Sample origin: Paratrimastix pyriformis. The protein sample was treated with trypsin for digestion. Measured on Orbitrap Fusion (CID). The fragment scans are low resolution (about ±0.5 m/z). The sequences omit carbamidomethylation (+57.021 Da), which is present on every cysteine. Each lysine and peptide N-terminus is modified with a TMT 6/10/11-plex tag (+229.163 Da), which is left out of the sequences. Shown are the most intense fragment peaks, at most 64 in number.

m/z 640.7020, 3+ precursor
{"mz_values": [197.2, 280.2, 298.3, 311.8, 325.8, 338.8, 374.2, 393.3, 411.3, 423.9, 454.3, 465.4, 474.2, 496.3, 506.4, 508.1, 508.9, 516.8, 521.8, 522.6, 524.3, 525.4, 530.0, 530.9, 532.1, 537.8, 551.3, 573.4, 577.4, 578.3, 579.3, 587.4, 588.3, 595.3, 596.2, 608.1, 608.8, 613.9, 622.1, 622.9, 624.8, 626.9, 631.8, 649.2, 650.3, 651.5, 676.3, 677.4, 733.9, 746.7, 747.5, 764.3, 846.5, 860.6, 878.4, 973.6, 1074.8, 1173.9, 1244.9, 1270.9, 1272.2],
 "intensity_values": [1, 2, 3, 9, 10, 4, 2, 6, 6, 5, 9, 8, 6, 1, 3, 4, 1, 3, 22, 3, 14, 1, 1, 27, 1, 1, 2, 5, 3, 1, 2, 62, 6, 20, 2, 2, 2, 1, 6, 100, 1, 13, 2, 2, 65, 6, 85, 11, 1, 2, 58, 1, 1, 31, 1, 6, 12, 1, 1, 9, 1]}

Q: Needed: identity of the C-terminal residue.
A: Arginine, written R.

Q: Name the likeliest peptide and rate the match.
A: SHPVPVTLLAPADFAR (99%)

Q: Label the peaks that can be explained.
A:
- 325.8: b(4)++
- 338.8: y(6)++
- 393.3: y(3)+
- 423.9: b(6)++
- 454.3: b(2)+
- 465.4: b(7)-H2O++
- 474.2: b(7)++
- 521.8: b(8)-H2O++
- 530.9: b(8)++
- 587.4: y(11)++ or b(9)++
- 622.9: b(10)++
- 626.9: y(12)-H2O++
- 650.3: b(4)+
- 651.5: b(4)+ isotope
- 676.3: y(6)+
- 677.4: y(6)+ isotope
- 747.5: y(7)+ or b(5)+
- 860.6: y(8)+
- 973.6: y(9)+
- 1074.8: y(10)+
- 1270.9: y(12)+

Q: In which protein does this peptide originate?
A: Sulfurtransferase (PAPYR_10709, A0ABQ8U5C7), residues 210 to 225.